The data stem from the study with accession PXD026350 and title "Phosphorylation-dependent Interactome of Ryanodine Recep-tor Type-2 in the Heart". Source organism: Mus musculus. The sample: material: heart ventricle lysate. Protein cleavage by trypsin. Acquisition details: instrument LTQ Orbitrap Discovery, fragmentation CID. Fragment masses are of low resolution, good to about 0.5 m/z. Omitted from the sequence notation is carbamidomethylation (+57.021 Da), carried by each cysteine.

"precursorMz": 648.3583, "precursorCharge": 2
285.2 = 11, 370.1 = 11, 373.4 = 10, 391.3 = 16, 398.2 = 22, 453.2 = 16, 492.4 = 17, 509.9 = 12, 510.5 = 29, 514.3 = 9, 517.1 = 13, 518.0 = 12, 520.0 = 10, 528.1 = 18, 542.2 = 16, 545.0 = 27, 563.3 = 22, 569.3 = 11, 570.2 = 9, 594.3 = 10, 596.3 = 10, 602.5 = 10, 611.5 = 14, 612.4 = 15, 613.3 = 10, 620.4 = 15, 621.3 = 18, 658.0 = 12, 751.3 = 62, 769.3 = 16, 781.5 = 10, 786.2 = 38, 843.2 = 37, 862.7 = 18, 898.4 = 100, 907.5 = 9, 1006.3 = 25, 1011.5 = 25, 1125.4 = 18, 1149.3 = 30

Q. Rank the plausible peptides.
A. AVNLFLQGYE[Methyl]K (prob. 90%)

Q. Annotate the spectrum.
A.
  285.2 b3+
  370.1 a4+
  398.2 b4+
  453.2 y3+
  528.1 b5-NH3+
  545.0 b5+
  563.3 y9++
  751.3 y6+
  769.3 b7-NH3+
  786.2 b7+
  843.2 b8+
  898.4 y7+
  1006.3 b9+
  1011.5 y8+
  1125.4 y9+
  1149.3 b10+

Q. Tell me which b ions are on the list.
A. b3, b4, b5, b7, b8, b9 and b10.